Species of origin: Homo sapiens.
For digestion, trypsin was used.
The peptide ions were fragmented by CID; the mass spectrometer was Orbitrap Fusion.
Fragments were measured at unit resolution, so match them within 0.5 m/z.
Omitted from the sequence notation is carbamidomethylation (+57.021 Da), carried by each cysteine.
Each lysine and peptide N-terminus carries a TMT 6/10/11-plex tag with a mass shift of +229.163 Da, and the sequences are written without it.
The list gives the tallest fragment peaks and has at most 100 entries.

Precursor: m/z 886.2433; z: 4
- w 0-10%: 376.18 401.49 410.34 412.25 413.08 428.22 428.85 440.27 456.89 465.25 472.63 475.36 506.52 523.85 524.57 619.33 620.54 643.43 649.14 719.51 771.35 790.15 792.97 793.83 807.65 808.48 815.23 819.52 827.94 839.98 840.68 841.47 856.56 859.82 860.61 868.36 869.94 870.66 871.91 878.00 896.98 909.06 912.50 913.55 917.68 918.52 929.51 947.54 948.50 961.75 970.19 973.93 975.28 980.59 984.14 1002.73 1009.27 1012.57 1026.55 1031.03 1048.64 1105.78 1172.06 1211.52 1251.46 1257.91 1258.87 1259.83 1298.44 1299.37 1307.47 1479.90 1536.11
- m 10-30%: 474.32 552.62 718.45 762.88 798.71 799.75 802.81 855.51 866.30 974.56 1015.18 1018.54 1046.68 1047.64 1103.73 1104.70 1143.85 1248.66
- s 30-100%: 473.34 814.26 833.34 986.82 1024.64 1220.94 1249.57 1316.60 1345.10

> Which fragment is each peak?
{"y1": 376.18, "y2": 473.34, "y4": 643.43, "y6": 855.51, "y7": 912.50, "y7++": 456.89, "y21+++": 814.26, "y22++": 1248.66, "y26+++": 975.28, "b3": 619.33, "b4": 718.45, "b5": 819.52, "b6": 947.54, "b7": 1046.68, "b7++": 523.85, "b8": 1103.73, "b8++": 552.62, "b13++": 798.71, "b17++": 1018.54, "y2 iso1": 474.32, "b4 iso1": 719.51, "y6 iso1": 856.56, "y7 iso1": 913.55, "b6 iso1": 948.50, "b7 iso1": 1047.64, "b8 iso1": 1104.70}

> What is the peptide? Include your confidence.
YIIVTQVGPGPQILDDPCAHLLGPDGLPK (99%)

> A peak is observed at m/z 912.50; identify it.
You are looking at y7 at m/z 912.50, which corresponds to the last 7 residues (GPDGLPK), charge 1+.